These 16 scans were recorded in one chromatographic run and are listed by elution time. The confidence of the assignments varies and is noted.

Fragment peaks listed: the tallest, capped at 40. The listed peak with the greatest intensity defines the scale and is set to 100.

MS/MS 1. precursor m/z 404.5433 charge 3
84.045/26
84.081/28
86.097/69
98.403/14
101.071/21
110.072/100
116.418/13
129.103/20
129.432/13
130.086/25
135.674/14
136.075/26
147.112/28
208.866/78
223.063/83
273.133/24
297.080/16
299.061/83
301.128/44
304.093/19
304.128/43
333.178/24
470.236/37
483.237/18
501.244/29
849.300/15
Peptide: HYISLQHGEK [good, 95%]
Intensity explained: 57%
Bonds covered: 5 of 9
Assigned peaks: 147.11 -> y1; 333.18 -> y3; 470.24 -> y4; 301.13 -> b2; 501.24 -> b4; 129.10 -> y1-H2O; 130.09 -> y1-NH3; 483.24 -> b4-H2O; 273.13 -> a2; 84.05 -> Imm-E-H2O; 84.08 -> Imm-K-NH3; 86.10 -> Imm-L/I; 101.07 -> Imm-Q; 110.07 -> Imm-H; 136.08 -> Imm-Y

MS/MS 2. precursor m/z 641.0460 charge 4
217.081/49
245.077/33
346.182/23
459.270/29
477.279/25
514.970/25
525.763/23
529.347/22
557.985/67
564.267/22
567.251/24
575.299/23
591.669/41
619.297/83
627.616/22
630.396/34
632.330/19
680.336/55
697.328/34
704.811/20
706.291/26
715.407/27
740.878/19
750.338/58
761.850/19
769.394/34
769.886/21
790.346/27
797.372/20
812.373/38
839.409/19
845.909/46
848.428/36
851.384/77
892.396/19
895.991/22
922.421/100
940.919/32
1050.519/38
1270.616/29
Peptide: no confident match

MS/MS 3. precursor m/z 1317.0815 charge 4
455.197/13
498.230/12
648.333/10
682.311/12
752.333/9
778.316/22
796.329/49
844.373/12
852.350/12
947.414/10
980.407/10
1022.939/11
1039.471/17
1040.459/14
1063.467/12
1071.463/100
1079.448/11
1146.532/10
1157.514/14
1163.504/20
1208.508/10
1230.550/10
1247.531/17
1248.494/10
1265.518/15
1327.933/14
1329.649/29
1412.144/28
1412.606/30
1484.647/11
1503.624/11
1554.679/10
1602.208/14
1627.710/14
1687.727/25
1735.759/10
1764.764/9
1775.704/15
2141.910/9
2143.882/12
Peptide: no confident match

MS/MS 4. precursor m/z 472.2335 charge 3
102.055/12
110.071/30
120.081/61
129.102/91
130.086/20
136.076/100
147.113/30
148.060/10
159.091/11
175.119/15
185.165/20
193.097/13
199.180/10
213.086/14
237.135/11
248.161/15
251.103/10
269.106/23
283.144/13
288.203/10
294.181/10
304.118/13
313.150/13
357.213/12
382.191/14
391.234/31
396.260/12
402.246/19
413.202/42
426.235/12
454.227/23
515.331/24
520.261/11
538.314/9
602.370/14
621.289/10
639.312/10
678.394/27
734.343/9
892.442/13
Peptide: unassigned

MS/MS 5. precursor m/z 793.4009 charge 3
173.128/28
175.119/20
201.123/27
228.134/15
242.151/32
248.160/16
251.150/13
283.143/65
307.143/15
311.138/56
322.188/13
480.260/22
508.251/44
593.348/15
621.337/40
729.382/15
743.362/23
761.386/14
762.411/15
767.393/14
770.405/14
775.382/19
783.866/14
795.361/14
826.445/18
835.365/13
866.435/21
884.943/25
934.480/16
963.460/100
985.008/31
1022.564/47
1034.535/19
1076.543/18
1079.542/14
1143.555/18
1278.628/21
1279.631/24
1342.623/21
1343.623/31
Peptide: unidentified

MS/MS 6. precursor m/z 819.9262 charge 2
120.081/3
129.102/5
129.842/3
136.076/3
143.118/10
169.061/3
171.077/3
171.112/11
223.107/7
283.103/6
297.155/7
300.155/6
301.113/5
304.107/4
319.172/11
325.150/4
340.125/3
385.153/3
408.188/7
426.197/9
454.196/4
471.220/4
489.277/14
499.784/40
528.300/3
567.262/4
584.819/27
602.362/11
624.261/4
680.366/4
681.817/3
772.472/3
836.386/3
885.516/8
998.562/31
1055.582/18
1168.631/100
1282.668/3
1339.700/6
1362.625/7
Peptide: no confident match

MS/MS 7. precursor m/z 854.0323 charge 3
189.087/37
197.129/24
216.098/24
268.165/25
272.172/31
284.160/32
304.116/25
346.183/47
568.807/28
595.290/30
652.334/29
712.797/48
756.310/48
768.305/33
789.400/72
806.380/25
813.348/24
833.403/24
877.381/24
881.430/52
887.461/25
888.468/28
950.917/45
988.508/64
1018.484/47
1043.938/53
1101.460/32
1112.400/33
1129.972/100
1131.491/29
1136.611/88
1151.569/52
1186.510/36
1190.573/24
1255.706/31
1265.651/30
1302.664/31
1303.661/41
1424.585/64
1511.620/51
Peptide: not identified

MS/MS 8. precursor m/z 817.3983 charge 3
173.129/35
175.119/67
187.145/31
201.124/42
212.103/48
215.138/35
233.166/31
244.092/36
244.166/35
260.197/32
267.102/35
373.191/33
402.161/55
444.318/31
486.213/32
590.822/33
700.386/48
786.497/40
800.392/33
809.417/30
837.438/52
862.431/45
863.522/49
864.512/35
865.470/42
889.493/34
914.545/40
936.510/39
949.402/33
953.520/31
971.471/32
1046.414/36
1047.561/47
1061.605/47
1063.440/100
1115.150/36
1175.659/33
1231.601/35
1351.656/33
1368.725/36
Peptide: KFEHEDYNPNNFQNDIALLK as its M+1 isotope [fair, 70%]; or KFEHEDYNPDNFQNDIALLK [speculative, 20%]
Assigned peaks for the first candidate: 260.20 -> y2; 187.15 -> y3++; 444.32 -> y4; 914.55 -> y8; 1061.61 -> y9; 1175.66 -> y10; 949.40 -> b7; 1063.44 -> b8; 1368.73 -> y12-H2O; 1046.41 -> b8-NH3

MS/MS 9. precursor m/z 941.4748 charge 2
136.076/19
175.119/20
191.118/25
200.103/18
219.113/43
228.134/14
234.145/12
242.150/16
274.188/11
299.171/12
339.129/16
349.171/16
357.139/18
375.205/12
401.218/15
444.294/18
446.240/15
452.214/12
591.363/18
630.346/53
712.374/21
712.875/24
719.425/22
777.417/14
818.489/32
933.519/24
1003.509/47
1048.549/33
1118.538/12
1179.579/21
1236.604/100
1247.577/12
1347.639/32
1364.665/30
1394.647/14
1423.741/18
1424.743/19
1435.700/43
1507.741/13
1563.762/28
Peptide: no peptide assigned
A peptide near this m/z would explain some peaks: QSGTLFEDPEFPAIDSK, charge 2, m/z 940.95; its peaks: 234.15 -> y2; 349.17 -> y3; 630.35 -> y6; 777.42 -> y7; 1003.51 -> y9; 1118.54 -> y10; 1247.58 -> y11; 1394.65 -> y12; 1507.74 -> y13

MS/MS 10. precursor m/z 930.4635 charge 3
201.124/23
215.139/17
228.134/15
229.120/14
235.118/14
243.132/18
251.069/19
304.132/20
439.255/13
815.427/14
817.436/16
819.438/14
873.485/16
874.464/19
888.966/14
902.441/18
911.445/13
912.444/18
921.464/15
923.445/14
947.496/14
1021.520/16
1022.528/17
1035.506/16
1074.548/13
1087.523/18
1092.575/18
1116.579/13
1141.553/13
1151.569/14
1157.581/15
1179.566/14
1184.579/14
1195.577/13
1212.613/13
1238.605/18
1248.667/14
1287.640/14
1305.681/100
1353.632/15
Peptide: unidentified

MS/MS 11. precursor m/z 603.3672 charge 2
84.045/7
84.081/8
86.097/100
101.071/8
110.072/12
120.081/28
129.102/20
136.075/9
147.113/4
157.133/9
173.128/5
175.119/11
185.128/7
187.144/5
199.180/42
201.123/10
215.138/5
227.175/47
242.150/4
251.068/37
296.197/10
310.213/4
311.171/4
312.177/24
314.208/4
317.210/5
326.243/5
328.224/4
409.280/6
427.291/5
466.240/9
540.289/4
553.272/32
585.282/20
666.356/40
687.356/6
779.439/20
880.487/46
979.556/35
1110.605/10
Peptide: not identified

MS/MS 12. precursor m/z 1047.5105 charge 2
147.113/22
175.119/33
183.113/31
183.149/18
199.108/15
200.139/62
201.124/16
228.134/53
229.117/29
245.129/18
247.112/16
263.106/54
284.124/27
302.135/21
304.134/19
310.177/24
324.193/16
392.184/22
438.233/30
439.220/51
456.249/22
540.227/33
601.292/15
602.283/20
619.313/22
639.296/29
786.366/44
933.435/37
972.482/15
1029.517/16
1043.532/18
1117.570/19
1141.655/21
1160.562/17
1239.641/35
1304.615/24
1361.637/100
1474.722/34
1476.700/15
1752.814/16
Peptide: no reliable match

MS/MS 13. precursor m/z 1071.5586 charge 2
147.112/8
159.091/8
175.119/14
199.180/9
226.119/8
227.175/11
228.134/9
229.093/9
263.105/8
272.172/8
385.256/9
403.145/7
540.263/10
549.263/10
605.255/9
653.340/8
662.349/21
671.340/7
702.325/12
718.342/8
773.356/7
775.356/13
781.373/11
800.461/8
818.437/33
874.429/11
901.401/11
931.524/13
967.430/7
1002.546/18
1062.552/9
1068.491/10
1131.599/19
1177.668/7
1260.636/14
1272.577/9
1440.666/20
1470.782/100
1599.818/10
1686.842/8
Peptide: none found

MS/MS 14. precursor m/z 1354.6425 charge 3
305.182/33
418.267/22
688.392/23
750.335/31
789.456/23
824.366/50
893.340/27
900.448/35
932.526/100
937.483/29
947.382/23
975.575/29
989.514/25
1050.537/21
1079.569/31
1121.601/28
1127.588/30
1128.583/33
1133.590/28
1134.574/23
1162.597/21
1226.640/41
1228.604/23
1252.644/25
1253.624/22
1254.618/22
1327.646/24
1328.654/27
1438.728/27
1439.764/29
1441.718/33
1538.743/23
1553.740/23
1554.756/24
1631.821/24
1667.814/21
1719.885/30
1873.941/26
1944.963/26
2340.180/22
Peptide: unidentified

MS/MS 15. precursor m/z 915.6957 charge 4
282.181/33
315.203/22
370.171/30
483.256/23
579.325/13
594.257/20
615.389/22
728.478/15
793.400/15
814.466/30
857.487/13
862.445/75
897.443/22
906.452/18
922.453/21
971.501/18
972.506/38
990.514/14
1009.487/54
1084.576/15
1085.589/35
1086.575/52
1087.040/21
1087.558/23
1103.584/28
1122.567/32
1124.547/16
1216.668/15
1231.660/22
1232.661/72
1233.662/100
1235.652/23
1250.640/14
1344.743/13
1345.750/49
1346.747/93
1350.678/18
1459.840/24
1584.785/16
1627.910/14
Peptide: no confident match

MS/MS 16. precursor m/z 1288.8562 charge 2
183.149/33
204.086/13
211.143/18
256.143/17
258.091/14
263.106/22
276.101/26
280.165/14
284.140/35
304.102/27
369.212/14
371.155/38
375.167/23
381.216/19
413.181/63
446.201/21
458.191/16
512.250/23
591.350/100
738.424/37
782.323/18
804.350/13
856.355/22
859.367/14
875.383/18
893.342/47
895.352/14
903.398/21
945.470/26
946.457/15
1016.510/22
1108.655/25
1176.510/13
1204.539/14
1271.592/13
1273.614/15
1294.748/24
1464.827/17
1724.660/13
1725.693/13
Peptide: none found

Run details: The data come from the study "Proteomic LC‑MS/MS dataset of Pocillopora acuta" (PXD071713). The biological source of the sample is Pocillopora acuta. The study asks which coral proteins change at the onset of metamorphosis, from swimming planula to the metamorphosis-committed settler (stage 4). Pools of larvae from distinct brooding Pocillopora acuta parent colonies were sampled at both stages to consider maternal carry-over effects. Sample conditions: material: whole larvae (pool of 10); time: stage 4 settler. Cleavage enzyme: trypsin. Data were collected with HCD fragmentation on Q Exactive HF.